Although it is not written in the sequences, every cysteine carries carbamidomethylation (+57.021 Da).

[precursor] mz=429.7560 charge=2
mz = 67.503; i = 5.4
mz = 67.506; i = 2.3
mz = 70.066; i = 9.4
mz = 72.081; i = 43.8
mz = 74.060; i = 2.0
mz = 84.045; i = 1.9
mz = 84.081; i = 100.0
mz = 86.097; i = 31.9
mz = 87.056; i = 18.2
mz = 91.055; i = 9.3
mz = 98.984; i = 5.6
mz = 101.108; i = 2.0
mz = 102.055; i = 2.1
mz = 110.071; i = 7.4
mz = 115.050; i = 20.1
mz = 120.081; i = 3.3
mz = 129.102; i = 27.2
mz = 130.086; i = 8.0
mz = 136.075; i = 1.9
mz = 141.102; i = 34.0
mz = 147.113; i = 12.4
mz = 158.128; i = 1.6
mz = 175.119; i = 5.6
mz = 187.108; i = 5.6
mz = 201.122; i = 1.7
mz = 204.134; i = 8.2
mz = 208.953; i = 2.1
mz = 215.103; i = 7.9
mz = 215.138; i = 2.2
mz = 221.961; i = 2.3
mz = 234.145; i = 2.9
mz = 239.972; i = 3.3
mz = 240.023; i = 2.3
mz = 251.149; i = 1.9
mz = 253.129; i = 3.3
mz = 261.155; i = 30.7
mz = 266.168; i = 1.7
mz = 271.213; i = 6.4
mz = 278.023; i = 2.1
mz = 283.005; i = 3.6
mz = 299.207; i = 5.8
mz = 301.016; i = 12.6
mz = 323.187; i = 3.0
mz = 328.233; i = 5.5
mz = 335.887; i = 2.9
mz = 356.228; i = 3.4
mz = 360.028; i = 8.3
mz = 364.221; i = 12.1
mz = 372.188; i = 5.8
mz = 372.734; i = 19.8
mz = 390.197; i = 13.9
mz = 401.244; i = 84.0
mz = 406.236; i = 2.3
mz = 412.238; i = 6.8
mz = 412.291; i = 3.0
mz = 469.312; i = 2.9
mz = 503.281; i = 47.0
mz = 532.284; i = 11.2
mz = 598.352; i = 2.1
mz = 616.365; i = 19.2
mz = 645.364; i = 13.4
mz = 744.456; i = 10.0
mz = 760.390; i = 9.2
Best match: K[GG]LLEGGK [confident]
PTMs: a diglycine remnant of ubiquitin on K1; Chemical formula: C37H67N11O12; Calculated monoisotopic mass: 857.4971 Da; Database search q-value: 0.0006; Observed mass: 857.497 Da
Fragment ions: [(84.045, "immonium E-H2O"), (84.081, "immonium K-NH3"), (86.097, "immonium L/I"), (101.108, "immonium K"), (102.055, "immonium E"), (129.102, "y1-H2O"), (130.086, "y1-NH3"), (147.113, "y1"), (187.108, "y2-NH3"), (204.134, "y2"), (261.155, "y3"), (328.233, "a2"), (356.228, "b2"), (372.188, "y4-H2O"), (390.197, "y4"), (469.312, "b3"), (503.281, "y5"), (598.352, "b4"), (616.365, "y6")]

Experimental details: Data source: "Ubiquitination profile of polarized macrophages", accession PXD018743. Species of origin: Mus musculus. Experimental condition: material: macrophages; treatment: interleukin-4; extract: K-ε-GG ubiquitin remnant peptide enrichment. Cleaved with trypsin. Run on Q Exactive, fragmented with HCD.